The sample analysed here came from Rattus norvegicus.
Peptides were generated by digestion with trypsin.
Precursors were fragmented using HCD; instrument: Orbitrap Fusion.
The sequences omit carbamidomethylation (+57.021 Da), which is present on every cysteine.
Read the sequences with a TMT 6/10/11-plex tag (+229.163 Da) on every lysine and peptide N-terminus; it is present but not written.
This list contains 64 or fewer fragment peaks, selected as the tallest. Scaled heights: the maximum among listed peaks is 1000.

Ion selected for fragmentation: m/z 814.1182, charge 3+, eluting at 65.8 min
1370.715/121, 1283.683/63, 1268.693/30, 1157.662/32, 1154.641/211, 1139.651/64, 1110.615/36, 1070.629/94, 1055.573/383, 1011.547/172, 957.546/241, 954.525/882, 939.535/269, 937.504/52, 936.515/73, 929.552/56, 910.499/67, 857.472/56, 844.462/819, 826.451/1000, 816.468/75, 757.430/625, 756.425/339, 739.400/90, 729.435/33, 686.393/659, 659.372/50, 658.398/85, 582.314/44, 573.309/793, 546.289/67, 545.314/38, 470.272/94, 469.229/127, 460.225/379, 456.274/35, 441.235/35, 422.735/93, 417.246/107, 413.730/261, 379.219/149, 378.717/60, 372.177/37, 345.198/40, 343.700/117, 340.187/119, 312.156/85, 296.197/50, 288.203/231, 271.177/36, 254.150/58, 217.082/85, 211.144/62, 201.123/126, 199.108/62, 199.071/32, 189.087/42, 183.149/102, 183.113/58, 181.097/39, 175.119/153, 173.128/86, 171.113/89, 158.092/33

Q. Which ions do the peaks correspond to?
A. 175.12 = y1, 288.20 = y2, 417.25 = y3, 546.29 = y4, 659.37 = y5, 756.43 = y6, 378.72 = y6++, 857.47 = y7, 954.53 = y8, 1055.57 = y9, 1154.64 = y10, 1283.68 = y11, 1370.72 = y12, 345.20 = b1, 460.23 = b2, 573.31 = b3, 686.39 = b4, 757.43 = b5, 844.46 = b6, 957.55 = b7, 1070.63 = b8, 1157.66 = b9, 158.09 = y1-NH3, 271.18 = y2-NH3, 739.40 = y6-NH3, 936.52 = y8-H2O, 937.50 = y8-NH3, 826.45 = b6-H2O, 939.54 = b7-H2O, 1139.65 = b9-H2O, 1268.69 = b10-H2O, 545.31 = a3, 658.40 = a4, 729.44 = a5, 816.47 = a6, 929.55 = a7, 171.11 = TP-CO internal, 173.13 = SI-CO internal, 181.10 = TP-H2O internal, 183.11 = SI-H2O internal, 183.15 = PL-CO internal, 189.09 = SE-CO internal, 199.07 = SE-H2O internal, 199.11 = TP internal, 201.12 = SI internal, 211.14 = PL internal, 217.08 = SE internal, 340.19 = PLE internal, 372.18 = LEE internal, 441.24 = TPLE internal, 469.23 = PLEE internal, 582.31 = PLEEL internal

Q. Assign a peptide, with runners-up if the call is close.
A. DDLIASILSEVTPTPLEELR [0.99]

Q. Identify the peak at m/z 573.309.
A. The ion at m/z 573.309 is b3, corresponding to the first 3 residues (DDL), charge 1+.